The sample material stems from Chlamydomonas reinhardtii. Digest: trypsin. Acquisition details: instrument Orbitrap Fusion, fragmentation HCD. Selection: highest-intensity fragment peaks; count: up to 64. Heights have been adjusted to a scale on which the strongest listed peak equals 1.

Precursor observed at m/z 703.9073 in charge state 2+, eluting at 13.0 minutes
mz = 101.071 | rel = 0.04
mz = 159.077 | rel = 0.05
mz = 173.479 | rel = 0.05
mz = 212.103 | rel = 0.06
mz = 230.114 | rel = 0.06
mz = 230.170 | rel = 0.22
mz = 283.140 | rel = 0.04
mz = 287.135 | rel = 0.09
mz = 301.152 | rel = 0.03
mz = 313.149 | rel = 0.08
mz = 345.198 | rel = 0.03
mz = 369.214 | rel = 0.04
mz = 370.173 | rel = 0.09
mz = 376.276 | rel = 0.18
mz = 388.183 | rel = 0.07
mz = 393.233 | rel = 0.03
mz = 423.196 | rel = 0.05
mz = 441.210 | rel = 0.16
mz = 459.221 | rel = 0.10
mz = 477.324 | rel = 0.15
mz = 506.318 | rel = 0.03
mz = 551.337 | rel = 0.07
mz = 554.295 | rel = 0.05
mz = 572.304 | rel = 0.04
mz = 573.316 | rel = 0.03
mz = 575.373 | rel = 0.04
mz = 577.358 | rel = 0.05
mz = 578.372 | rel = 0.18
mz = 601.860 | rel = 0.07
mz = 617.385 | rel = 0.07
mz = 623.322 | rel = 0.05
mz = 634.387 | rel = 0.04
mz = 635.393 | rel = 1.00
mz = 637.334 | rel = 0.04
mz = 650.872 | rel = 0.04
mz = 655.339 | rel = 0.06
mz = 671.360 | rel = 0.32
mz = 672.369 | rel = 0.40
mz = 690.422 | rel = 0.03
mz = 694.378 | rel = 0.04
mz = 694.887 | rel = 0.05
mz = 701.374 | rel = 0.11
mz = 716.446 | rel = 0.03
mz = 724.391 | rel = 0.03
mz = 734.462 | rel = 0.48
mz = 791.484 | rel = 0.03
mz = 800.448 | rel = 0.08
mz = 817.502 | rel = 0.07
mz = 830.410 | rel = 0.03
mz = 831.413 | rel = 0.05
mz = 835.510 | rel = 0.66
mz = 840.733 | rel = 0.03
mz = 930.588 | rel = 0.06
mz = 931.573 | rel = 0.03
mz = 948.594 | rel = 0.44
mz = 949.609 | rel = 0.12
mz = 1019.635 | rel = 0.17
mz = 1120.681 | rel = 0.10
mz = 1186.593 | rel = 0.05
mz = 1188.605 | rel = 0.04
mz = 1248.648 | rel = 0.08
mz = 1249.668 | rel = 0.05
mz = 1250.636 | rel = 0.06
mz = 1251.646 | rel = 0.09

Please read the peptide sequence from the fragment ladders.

For the precursor at m/z 703.9073 in charge state 2+, the neutral mass is 1405.800 Da.

The y series is read from the C-terminus and starts from water plus a proton (19.018):
y1 376.276: +357.258 = K(+229.16)
y2 477.324: +101.048 = T
y3 578.372: +101.048 = T
y4 635.393: +57.021 = G
y5 734.462: +99.069 = V
y6 835.510: +101.048 = T
y7 948.594: +113.084 = L/I
y8 1019.635: +71.041 = A
y9 1120.681: +101.046 = T
Final y -> MH+: 286.13 = a gap of unknown composition

b series, N-terminal end first, starting from the mass of a proton (1.007):
b2 159.077: +158.070 = a gap, perhaps A + S, or G + T
b3 287.135: +128.058 = Q
b4 388.183: +101.048 = T
b5 459.221: +71.038 = A
b6 572.304: +113.083 = L/I

Together the steps give {158.070}QTALTVGTTK(+229.16), with each open stretch written as its mass. Each L may be isoleucine.

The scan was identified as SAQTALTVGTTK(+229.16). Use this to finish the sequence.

SA accounts for the 158.070 gap (calc. 158.069).
Calculated mass 1405.798 Da; observed 1405.800 Da.

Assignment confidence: 0.99
Ion assignments:
mz,ion
101.071,immonium Q
159.077,b_2
212.103,internal QT-H2O
230.114,internal QT
230.170,whole tag
283.140,internal AQT-H2O
287.135,b_3
301.152,internal AQT
370.173,b_4-H2O
376.276,y_1
388.183,b_4
441.210,b_5-H2O
459.221,b_5
477.324,y_2
554.295,b_6-H2O
572.304,b_6
578.372,y_3
617.385,y_4-H2O
635.393,y_4
655.339,b_7-H2O
716.446,y_5-H2O
734.462,y_5
817.502,y_6-H2O
835.510,y_6
930.588,y_7-H2O
931.573,y_7-NH3
948.594,y_7
1019.635,y_8
1120.681,y_9